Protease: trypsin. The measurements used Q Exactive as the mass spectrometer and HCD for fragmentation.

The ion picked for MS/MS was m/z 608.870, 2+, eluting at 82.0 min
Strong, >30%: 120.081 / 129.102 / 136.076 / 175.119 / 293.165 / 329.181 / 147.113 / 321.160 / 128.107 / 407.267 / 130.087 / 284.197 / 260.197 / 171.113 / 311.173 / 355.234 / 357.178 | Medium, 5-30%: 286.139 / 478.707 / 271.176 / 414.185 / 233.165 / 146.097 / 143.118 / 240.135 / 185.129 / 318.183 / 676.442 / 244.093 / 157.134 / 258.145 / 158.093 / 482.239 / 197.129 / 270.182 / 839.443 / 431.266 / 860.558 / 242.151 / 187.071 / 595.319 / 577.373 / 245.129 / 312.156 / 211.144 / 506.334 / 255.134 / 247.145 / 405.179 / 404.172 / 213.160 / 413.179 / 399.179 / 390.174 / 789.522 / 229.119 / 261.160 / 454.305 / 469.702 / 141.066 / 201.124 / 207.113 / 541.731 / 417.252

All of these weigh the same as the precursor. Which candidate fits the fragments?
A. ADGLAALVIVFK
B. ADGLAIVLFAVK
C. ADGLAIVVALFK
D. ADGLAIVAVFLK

Which one? D, ADGLAIVAVFLK. Matched ions (b and y): 7 for A, 8 for B, 9 for C and 11 for D.

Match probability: 99%
Ion assignments:
- 147.113: y1
- 260.197: y2
- 407.267: y3
- 506.334: y4
- 577.373: y5
- 676.442: y6
- 789.522: y7
- 860.558: y8
- 187.071: b2
- 244.093: b3
- 357.178: b4
- 129.102: y1-H2O
- 130.087: y1-NH3
- 329.181: a4
- 242.151: internal-GLA
- 270.182: internal-VAV
- 284.197: internal-AIV
- 286.139: internal-DGL
- 318.183: internal-AVF
- 355.234: internal-GLAI
- 417.252: internal-VAVF
- 431.266: internal-AVFL
- 120.081: immonium F